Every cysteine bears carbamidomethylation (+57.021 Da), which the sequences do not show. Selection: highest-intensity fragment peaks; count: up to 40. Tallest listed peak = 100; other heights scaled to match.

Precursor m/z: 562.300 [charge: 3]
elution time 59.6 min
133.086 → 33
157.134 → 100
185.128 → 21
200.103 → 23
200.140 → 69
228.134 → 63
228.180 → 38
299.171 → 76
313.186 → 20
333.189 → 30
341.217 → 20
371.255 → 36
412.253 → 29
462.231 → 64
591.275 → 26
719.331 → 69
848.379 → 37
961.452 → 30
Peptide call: AINIIAQLEQEESAR
Estimated probability: 0.99
Elemental formula: C71H121N21O26 | Calculated mass: 1683.8792 Da | Explained intensity: 86% | Backbone bonds with an ion: 9 of 14 | Source protein: Large ribosomal subunit protein bL19 (rplS, P58167) | Taxon: Caulobacter vibrioides | Order taken from the database: A1-I2, I5-Q7, S13-R15
Explained peaks:
157.134 → a2
185.128 → b2
200.103 → AQ internal
200.140 → IN-CO internal
228.134 → IN internal
299.171 → b3
313.186 → IAQ internal
333.189 → y3
341.217 → INI internal
412.253 → b4
462.231 → y4
591.275 → y5
719.331 → y6
848.379 → y7
961.452 → y8

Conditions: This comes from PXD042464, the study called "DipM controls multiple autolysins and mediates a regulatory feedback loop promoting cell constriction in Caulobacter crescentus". Sample source (organism): Caulobacter vibrioides. Recorded for this sample: strain: NA1000 derivative; material: cells; extract: anti-FLAG co-immunoprecipitation after formaldehyde crosslinking. Proteins were digested with trypsin. Run on Q Exactive Plus, fragmented with HCD.